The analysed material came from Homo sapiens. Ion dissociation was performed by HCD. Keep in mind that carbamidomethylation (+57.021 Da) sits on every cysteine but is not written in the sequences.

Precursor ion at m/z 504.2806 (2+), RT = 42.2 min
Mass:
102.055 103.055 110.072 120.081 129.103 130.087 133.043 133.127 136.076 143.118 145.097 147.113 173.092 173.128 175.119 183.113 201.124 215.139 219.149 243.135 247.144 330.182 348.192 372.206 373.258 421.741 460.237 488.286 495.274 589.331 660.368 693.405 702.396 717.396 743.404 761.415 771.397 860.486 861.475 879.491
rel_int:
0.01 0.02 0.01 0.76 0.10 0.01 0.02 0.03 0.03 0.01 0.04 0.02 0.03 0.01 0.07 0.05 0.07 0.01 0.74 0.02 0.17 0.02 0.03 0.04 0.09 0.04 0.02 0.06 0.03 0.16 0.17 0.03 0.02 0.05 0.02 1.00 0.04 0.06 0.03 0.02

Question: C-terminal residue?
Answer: Residue: arginine (R).

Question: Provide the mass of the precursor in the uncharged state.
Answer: The neutral mass is 1006.547 Da, from (m/z − 1.00728) × 2.

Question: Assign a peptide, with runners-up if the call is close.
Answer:
#1 FVTATDVVR (very strong)

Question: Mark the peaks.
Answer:
120.081: Imm-F
145.097: internal TA-28
173.092: internal TA
173.128: internal VT-28
175.119: y1
183.113: internal VT-18
201.124: internal VT
219.149: a2
247.144: b2
330.182: b3-18
348.192: b3
372.206: y7-18(2+)
373.258: y3
421.741: y8-18(2+)
488.286: y4
495.274: p-18(2+)
589.331: y5
660.368: y6
743.404: y7-18
761.415: y7
860.486: y8